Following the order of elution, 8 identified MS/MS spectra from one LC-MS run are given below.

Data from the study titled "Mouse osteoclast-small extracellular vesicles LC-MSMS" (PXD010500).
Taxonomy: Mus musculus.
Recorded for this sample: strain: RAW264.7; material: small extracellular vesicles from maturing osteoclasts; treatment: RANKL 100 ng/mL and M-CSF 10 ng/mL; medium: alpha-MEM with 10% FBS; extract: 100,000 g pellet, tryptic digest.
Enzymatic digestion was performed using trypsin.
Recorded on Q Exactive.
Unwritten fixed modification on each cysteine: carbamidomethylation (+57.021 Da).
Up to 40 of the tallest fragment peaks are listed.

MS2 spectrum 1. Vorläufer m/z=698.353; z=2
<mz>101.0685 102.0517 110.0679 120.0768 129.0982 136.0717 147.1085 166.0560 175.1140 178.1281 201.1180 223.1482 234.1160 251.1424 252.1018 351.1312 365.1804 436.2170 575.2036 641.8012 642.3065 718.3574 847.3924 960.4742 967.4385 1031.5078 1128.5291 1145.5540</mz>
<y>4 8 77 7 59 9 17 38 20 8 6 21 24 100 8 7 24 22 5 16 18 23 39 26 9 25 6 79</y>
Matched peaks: y3 +M[+15.9949]AK 365.1804; y4 +A 436.2170; b6 718.3574; b7 +E 847.3924; b8 +L 960.4742; b9 +A 1031.5078
Sequence: M[+15.9949]KELEAELAM[+15.9949]AK - 85%

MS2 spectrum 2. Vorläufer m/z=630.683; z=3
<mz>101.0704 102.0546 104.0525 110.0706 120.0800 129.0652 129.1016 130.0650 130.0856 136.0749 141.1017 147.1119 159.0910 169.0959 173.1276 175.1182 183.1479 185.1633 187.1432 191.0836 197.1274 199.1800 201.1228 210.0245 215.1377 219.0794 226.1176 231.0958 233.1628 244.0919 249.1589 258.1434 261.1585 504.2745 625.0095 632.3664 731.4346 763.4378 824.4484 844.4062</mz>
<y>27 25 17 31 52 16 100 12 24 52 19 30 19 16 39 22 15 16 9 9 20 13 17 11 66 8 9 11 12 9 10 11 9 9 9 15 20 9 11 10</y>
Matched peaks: y1 +K 147.1119; y4 +QTQ 504.2745; y5 +K 632.3664; y6 +V 731.4346; y14 2+ 824.4484; y1-H2O 129.1016; y1-NH3 130.0856; y2-NH3 258.1434; a1 102.0546; a2 215.1377; Q immonium 101.0704; F immonium 120.0800
Sequence: EIADKFINEVVKQTQK - 90%

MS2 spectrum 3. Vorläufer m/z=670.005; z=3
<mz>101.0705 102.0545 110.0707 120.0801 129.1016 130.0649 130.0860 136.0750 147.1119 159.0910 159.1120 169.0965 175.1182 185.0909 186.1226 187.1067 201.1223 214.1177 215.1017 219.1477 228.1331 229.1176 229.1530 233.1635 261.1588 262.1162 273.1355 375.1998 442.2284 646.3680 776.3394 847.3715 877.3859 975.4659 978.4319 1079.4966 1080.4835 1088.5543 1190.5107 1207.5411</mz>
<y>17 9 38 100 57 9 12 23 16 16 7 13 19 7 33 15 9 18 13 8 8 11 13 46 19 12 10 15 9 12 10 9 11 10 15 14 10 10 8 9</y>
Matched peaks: y1 +K 147.1119; y6 776.3394; y7 +T 877.3859; y8 +T 978.4319; y9 +T 1079.4966; y10 +Q 1207.5411; b2 +LF 261.1588; b3 +N 375.1998; y1-H2O 129.1016; y1-NH3 130.0860; y10-NH3 1190.5107; a2 233.1635; int. NV-CO 186.1226; int. DV-CO 187.1067; int. LD-CO 201.1223; int. NV 214.1177; int. DV 215.1017; int. VQ 228.1331; int. LD 229.1176; int. FN 262.1162; int. NVLD 442.2284; Q immonium 101.0705; H immonium 110.0707; F immonium 120.0801
Sequence: LFNVLDVQTTTGQCHFK - 99%

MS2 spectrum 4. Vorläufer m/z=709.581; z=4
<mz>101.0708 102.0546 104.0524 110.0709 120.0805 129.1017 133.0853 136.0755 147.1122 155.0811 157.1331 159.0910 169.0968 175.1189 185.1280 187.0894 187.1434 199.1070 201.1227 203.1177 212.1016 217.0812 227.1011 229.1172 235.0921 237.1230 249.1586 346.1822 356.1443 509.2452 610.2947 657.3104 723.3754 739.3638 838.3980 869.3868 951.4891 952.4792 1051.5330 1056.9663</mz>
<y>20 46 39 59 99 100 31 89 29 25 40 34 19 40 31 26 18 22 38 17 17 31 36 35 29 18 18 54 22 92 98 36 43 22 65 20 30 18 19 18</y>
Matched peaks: y1 +R 175.1189; y3 +GN 346.1822; y4 +Y 509.2452; y5 +T 610.2947; y6 +L 723.3754; y7 +D 838.3980; y8 +L 951.4891; b11 2+ 657.3104; b18 2+ 1056.9663; b15-H2O 2+ 869.3868; a2 235.0921; int. PG 155.0811; int. PE-CO 199.1070; int. LD-CO 201.1227; int. NP 212.1016; int. ES 217.0812; int. PE 227.1011; int. LD 229.1172; int. PEE 356.1443; E immonium 102.0546; M immonium 104.0524; F immonium 120.0805; Y immonium 136.0755
Sequence: MMTKKPGMFFNPEESELDLTYGNR - 90%

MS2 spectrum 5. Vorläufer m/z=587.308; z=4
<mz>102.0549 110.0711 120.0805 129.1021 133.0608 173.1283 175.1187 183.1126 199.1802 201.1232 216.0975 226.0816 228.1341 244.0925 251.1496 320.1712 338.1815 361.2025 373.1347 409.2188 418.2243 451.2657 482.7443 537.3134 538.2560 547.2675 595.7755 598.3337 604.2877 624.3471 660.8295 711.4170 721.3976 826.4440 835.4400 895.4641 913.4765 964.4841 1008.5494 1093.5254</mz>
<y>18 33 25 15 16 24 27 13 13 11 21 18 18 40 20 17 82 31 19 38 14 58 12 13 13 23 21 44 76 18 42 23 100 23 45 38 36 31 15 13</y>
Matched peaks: y1 +R 175.1187; y3 +AY 409.2188; y4 +K 537.3134; y5 +S 624.3471; y6 +P 721.3976; y6 2+ 361.2025; y7 +N 835.4400; y7 2+ 418.2243; y8 +E 964.4841; y8 2+ 482.7443; y9 +E 1093.5254; y9 2+ 547.2675; y10 2+ +N 604.2877; y11 2+ +L 660.8295; b2 +SI 201.1232; b3 +H 338.1815; b4 +L 451.2657; b5 +F 598.3337; b6 +I 711.4170; b7 +D 826.4440; b8 +S 913.4765; y9-H2O 2+ 538.2560; y10-NH3 2+ 595.7755; b2-H2O 183.1126; b3-H2O 320.1712; b8-H2O 895.4641; b9-H2O 1008.5494; a2 173.1283; int. NE-CO 216.0975; int. NE-H2O 226.0816; int. LN 228.1341; int. NE 244.0925; int. IH 251.1496; int. NEE 373.1347; E immonium 102.0549; H immonium 110.0711; F immonium 120.0805
Sequence: SIHLFIDSLLNEENPSKAYR - 99%

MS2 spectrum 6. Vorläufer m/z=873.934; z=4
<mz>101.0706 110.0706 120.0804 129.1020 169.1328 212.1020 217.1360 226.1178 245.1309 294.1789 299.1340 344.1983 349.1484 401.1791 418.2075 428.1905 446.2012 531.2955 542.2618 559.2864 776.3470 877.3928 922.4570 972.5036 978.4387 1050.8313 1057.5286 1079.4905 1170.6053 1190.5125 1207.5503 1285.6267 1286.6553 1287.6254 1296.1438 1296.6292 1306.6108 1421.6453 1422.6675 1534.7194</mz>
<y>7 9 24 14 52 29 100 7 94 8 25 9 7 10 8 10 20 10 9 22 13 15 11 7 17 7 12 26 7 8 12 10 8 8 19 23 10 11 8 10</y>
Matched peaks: y2 +FK 294.1789; y6 776.3470; y7 +T 877.3928; y8 +T 978.4387; y9 +T 1079.4905; y10 +Q 1207.5503; y11 +V 1306.6108; y12 +D 1421.6453; y13 +L 1534.7194; y22 2+ 1296.1438; b2 +IM 245.1309; b3 +V 344.1983; y1-H2O 129.1020; y10-NH3 1190.5125; y22-NH3 2+ 1287.6254; a2 217.1360; int. PN 212.1020; int. PQ 226.1178; int. PNS 299.1340; int. NSF 349.1484; int. PNSF 446.2012; int. PNSFL 559.2864; Q immonium 101.0706; H immonium 110.0706; F immonium 120.0804
Sequence: IMVPNSFLPQDDKLFNVLDVQTTTGQCHFK - 90%

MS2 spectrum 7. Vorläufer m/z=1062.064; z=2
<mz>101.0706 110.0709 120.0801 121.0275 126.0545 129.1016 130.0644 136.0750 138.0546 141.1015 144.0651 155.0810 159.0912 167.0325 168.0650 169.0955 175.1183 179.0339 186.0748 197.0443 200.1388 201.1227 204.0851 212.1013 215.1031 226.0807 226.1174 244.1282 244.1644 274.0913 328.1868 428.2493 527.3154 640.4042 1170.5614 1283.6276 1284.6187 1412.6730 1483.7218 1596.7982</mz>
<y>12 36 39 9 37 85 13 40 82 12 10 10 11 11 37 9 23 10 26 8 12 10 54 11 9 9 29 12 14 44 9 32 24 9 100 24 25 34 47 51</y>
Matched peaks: y1 +R 175.1183; y9 1170.5614; y10 +I 1283.6276; y11 +E 1412.6730; y12 +A 1483.7218; y13 +L 1596.7982; b4 428.2493; b5 +V 527.3154; b6 +L 640.4042; int. DVL 328.1868; Q immonium 101.0706; F immonium 120.0801; Y immonium 136.0750
Sequence: LAKDVLAEIPEQFLSYMR - 90%

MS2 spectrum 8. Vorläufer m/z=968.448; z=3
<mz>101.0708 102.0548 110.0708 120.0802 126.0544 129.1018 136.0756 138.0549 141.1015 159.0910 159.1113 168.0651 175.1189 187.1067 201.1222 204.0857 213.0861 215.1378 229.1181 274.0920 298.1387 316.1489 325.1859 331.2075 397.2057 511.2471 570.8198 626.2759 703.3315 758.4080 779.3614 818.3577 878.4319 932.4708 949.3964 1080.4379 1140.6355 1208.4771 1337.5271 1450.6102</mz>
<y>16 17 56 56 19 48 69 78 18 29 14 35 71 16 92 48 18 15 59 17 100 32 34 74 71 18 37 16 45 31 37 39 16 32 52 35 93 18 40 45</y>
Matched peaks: y1 +R 175.1189; y3 +GV 331.2075; y6 +QED 703.3315; y7 +D 818.3577; y8 +M 949.3964; y9 +M 1080.4379; y10 +Q 1208.4771; y11 +E 1337.5271; y12 +L 1450.6102; b2 +DI 229.1181; b3 +S 316.1489; b3-H2O 298.1387; b4-H2O 397.2057; a2 201.1222; int. SV-CO 159.1113; int. SV 187.1067; int. TL 215.1378; int. PLN 325.1859; int. PLNAD 511.2471; int. PLNADD 626.2759; Q immonium 101.0708; E immonium 102.0548
Sequence: DISVAPLNADDQTLLEQMMDQEDGVR - 90%